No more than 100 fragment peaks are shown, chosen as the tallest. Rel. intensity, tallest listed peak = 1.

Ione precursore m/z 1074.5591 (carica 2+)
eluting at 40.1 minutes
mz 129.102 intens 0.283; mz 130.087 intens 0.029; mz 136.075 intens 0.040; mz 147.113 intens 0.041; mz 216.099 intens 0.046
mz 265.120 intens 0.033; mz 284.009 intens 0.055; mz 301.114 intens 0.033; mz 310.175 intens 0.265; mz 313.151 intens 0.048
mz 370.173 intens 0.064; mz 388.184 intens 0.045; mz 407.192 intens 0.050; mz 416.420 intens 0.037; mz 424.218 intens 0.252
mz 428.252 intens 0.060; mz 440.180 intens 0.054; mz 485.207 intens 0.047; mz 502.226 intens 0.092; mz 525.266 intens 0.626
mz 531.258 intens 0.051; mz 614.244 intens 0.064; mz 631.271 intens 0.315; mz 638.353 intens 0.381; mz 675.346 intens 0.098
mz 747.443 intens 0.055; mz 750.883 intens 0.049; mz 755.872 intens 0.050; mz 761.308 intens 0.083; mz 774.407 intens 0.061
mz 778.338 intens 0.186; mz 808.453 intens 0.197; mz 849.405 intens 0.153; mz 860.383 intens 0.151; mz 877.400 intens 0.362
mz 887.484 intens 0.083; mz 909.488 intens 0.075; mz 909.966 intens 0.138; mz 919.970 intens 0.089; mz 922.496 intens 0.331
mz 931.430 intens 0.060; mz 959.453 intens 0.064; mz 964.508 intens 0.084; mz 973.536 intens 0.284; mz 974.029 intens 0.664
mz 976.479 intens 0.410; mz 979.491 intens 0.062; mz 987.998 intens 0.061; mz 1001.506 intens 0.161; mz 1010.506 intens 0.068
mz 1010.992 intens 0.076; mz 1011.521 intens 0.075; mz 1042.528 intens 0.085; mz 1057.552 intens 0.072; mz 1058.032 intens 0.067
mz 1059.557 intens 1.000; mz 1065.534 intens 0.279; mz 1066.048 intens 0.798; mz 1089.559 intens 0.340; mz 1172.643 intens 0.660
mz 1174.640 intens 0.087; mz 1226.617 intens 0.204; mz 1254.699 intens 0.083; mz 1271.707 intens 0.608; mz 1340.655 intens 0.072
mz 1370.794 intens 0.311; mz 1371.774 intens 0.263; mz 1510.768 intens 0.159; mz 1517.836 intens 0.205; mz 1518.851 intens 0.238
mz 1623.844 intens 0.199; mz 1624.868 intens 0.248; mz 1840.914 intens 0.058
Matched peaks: y9 (1059.557); precursor-NH3++ (1066.048); y10 (1172.643); y4 (525.266); y11 (1271.707); b9 (976.479); y5 (638.353); b8 (877.400); b10 (1089.559); y8 (922.496); b6 (631.271); y12 (1370.794); y17++ (973.536); y1-H2O (129.102); precursor-H2O++ (1065.534); y2 (310.175); y3 (424.218); y13 isotope (1518.851); y13 (1517.836); b11 (1226.617); b15 (1623.844); y7 (808.453); b7 (778.338); b18++ (1001.506); b14 (1510.768); a8 (849.405); b8-NH3 (860.383); b5 (502.226); b17++ (919.970); y9-NH3 (1042.528); y17-H2O++ (964.508); y11-NH3 (1254.699); b7-NH3 (761.308); y16++ (909.488); b12 (1340.655); b4-H2O (370.173); b9-NH3 (959.453); b6-NH3 (614.244); b14++ (755.872); y3-NH3 (407.192); b3-H2O (313.151); b5-NH3 (485.207); int. TN (216.099); b4 (388.184); y1 (147.113); imm. Y (136.075); int. GNE (301.114); y1-NH3 (130.087)
Candidates:
* SDKGNEFVVIHNGIITNYK [near certain]
Formula: C96H150N26O30
Calculated monoisotopic mass: 2147.1011 Da
Error: +1.2 ppm
Protein's organism: Homo sapiens
Residues whose order the peaks leave open: S1-D2, G13-I14

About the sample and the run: Sample from Homo sapiens. Cleavage enzyme: trypsin. Precursor fragmentation: HCD.